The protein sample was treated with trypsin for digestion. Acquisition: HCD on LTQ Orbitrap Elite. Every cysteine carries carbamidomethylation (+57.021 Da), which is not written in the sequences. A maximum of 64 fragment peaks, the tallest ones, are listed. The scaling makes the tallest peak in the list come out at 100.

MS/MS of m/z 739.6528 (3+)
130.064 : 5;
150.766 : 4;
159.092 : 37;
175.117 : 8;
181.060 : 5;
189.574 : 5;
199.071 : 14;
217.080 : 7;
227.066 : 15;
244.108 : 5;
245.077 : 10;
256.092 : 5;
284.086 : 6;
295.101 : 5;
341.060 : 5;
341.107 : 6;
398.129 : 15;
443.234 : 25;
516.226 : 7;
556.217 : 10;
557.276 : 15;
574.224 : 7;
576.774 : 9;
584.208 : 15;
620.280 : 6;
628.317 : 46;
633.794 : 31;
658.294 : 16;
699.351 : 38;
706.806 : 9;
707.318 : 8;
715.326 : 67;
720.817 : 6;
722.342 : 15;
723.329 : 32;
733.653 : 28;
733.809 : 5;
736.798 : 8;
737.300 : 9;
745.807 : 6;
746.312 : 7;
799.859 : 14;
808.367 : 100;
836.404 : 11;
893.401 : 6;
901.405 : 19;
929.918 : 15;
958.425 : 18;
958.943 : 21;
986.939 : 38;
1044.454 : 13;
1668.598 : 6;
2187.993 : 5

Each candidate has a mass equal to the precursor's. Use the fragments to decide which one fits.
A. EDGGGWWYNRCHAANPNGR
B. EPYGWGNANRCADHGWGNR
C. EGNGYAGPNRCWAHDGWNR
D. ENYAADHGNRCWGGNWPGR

Answer: A

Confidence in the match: very high, 99%
Identified fragments: 808.367 y(13)^2+, 715.326 y(12)^2+, 628.317 y(6), 699.351 y(7), 986.939 y(17)^2+, 159.092 W immonium, 633.794 y(11)^2+, 733.653 parent-H2O^3+, 443.234 y(4), 901.405 y(14)^2+, 958.425 y(16)^2+, 658.294 y(17)^3+, 929.918 y(15)^2+, 584.208 b(6)-H2O, 398.129 b(5)-H2O, 227.066 b(2)-H2O, 557.276 y(5), 799.859 y(13)-NH3^2+, 1044.454 y(18)^2+, 836.404 y(8), 245.077 b(2), 576.774 y(10)^2+, 706.806 y(12)-NH3^2+, 175.117 y(1), 217.080 a(2), 341.107 b(4)-H2O, 284.086 b(3)-H2O, 244.108 int GW